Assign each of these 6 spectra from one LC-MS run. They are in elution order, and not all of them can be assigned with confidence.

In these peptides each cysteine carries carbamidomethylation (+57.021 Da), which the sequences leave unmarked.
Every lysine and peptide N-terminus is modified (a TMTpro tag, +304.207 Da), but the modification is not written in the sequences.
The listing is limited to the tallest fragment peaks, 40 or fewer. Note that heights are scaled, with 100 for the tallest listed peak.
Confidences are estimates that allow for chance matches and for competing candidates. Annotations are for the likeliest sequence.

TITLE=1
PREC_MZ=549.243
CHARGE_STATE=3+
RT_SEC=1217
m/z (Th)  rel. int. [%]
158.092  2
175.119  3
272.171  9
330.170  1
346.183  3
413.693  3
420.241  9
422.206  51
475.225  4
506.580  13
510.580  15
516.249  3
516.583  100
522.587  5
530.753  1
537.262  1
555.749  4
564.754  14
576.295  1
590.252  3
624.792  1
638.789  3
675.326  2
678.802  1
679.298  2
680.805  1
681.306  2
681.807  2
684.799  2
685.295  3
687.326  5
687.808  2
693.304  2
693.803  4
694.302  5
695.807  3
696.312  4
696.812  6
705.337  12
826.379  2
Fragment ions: 175.119 -> y1 +R, 346.183 -> y4 +GGG, 475.225 -> y5 +E, 590.252 -> y6 +D, 422.206 -> y8 2+ +PR, 420.241 -> b1 +D, 158.092 -> y1-NH3, 826.379 -> y8-NH3, 413.693 -> y8-NH3 2+, 564.754 -> y11-H3PO4 2+, 576.295 -> b3-H3PO4, 705.337 -> b4-H3PO4, 537.262 -> b7-H3PO4 2+, 516.583 -> precursor-H3PO4 3+
Plausible peptides:
1. DS(ph)SEPRDEGGGR: low
2. DSS(ph)EPRDEGGGR: low
The doubt is over which residue is modified.
Protein match: CXXC-type zinc finger protein 1 (CXXC1, Q9P0U4)

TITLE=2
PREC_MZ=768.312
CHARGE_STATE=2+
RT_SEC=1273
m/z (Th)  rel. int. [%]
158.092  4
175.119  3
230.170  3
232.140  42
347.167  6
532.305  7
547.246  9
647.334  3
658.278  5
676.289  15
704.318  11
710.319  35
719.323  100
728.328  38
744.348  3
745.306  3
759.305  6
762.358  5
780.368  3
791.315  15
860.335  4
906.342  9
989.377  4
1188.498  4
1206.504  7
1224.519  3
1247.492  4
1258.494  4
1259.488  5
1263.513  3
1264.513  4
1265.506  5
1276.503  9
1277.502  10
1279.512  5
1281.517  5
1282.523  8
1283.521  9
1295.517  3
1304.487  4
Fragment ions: 175.119 -> y1 +R, 232.140 -> y2 +G, 347.167 -> y3 +D, 547.246 -> y5 +AE, 676.289 -> y6 +E, 791.315 -> y7 +D, 906.342 -> y8 +D, 745.306 -> b4, 860.335 -> b5 +D, 989.377 -> b6 +E, 1304.487 -> b9 +AED, 158.092 -> y1-NH3, 658.278 -> y6-H2O, 532.305 -> b3-H3PO4, 647.334 -> b4-H3PO4, 762.358 -> b5-H3PO4, 1206.504 -> b9-H3PO4, 719.323 -> precursor-H3PO4 2+, 759.305 -> precursor-H2O 2+
Plausible peptides:
1. GST(ph)DDEAEDGR: low
2. GS(ph)TDDEAEDGR: low
The doubt is over which residue is modified.
Protein match: Voltage-dependent T-type calcium channel subunit alpha-1H (CACNA1H, O95180)

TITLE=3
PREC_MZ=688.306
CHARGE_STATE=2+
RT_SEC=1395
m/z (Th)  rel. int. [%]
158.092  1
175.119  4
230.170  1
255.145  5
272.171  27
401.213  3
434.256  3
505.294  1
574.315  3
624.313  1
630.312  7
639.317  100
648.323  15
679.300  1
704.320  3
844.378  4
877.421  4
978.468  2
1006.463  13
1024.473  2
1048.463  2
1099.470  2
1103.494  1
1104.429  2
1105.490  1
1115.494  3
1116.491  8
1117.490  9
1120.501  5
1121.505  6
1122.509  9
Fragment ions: 175.119 -> y1 +R, 272.171 -> y2 +P, 401.213 -> y3 +E, 704.320 -> y6 +SSE, 434.256 -> b1 +E, 505.294 -> b2 +A, 1104.429 -> b7, 158.092 -> y1-NH3, 255.145 -> y2-NH3, 844.378 -> y8-H3PO4, 574.315 -> b3-H3PO4, 877.421 -> b6-H3PO4, 1006.463 -> b7-H3PO4, 639.317 -> precursor-H3PO4 2+, 679.300 -> precursor-H2O 2+
Plausible peptides:
1. EAS(ph)SSEEPR: high
Protein match: NK-tumor recognition protein (NKTR, P30414) | Order not fixed by the main ion series: S4-E6

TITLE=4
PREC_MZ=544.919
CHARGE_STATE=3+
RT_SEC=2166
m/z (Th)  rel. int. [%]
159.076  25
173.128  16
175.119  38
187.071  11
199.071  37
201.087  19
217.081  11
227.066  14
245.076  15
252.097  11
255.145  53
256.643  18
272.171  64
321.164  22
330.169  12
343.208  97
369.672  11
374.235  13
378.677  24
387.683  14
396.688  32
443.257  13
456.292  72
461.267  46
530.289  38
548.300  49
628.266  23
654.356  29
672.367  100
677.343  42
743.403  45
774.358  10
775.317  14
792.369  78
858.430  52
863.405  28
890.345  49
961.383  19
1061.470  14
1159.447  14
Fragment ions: 175.119 -> y1 +R, 272.171 -> y2 +P, 343.208 -> y3 +A, 456.292 -> y4 +L, 672.367 -> y6 +ES, 743.403 -> y7 +A, 858.430 -> y8 +D, 775.317 -> b4, 890.345 -> b5 +D, 961.383 -> b6 +A, 255.145 -> y2-NH3, 654.356 -> y6-H2O, 461.267 -> b2-H3PO4, 548.300 -> b3-H3PO4, 628.266 -> b3-H2O, 677.343 -> b4-H3PO4, 792.369 -> b5-H3PO4, 863.405 -> b6-H3PO4, 1159.447 -> b8-H2O, 159.076 -> int. DA-CO, 187.071 -> int. DA, 199.071 -> int. SE-H2O, 201.087 -> int. AE, 217.081 -> int. SE, 227.066 -> int. ED-H2O, 245.076 -> int. ED
Plausible peptides:
1. S(ph)SSEDAESLAPR: moderate
2. SS(ph)SEDAESLAPR: very low
The doubt is over which residue is modified.
Protein match: La-related protein 7 (LARP7, Q4G0J3)

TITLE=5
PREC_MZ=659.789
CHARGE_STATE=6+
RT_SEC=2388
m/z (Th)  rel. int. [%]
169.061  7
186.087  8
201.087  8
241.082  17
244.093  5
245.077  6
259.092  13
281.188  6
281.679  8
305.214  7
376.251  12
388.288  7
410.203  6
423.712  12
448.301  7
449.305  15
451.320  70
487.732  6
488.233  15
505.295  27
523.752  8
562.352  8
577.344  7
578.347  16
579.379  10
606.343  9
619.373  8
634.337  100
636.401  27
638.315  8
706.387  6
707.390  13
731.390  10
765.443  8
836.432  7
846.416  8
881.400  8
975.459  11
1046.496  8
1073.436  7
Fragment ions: 451.320 -> y1 +K, 579.379 -> y2 +Q, 636.401 -> y3 +G, 765.443 -> y4 +E, 376.251 -> b1 +A, 505.295 -> b2 +E, 634.337 -> b3 +E, 731.390 -> b4 +P, 562.352 -> y2-NH3, 281.679 -> y2-NH3 2+, 619.373 -> y3-NH3, 606.343 -> a3, 186.087 -> int. GQ, 241.082 -> int. EE-H2O, 244.093 -> int. DQ, 245.077 -> int. DE, 259.092 -> int. EE, 305.214 -> intact tag
Plausible peptides:
1. AEEPPS(ph)QLDQDTQVQDM(ox)DEGSDDEEEGQK: moderate
2. AEEPPSQLDQDTQVQDM(ox)DEGS(ph)DDEEEGQK: very low
3. AEEPPSQLDQDT(ph)QVQDM(ox)DEGSDDEEEGQK: very low
The doubt is over which residue is modified.
Protein match: Splicing factor 3A subunit 1 (SF3A1, Q15459)

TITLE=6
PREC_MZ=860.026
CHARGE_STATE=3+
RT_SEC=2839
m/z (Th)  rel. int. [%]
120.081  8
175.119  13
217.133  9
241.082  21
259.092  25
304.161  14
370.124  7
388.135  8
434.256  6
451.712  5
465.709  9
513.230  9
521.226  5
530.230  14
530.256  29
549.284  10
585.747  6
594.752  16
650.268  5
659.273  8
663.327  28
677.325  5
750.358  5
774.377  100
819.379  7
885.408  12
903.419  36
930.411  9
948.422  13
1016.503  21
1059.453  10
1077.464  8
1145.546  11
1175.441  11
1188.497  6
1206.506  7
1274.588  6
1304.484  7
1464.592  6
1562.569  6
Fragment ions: 175.119 -> y1 +R, 304.161 -> y2 +E, 530.256 -> y4 +PE, 677.325 -> y5 +F, 774.377 -> y6 +P, 903.419 -> y7 +E, 1016.503 -> y8 +I, 1145.546 -> y9 +E, 1274.588 -> y10 +E, 434.256 -> b1 +E, 549.284 -> b2 +D, 663.327 -> b3 +N, 750.358 -> b4 +S, 1175.441 -> b7 +S(ph)EE, 1304.484 -> b8 +E, 1562.569 -> b10 +EE, 513.230 -> y4-NH3, 885.408 -> y7-H2O, 819.379 -> b5-H3PO4, 948.422 -> b6-H3PO4, 1077.464 -> b7-H3PO4, 1206.506 -> b8-H3PO4, 1464.592 -> b10-H3PO4, 241.082 -> int. EE-H2O, 259.092 -> int. EE, 370.124 -> int. EEE-H2O, 388.135 -> int. EEE, 120.081 -> immonium F
Plausible peptides:
1. EDNSS(ph)EEEEEIEPFPEER: high
Protein match: AT-rich interactive domain-containing protein 4B (ARID4B, Q4LE39) | Order not fixed by the main ion series: S5-E7, P15-E16

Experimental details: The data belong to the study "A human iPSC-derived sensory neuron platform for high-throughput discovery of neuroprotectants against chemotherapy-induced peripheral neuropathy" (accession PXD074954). Derived from Homo sapiens. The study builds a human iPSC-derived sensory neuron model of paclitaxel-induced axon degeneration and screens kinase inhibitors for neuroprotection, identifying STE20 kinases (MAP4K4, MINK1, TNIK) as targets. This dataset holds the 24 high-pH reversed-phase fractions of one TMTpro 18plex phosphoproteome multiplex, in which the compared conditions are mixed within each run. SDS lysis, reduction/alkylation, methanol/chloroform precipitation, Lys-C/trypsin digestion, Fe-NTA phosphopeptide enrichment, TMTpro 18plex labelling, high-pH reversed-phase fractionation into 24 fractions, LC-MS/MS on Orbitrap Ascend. The sample: run type: fraction series; extract: Fe-NTA phosphopeptide enrichment; fraction: 5. The proteins were cleaved with trypsin. Precursors were fragmented using HCD; instrument: Orbitrap Ascend.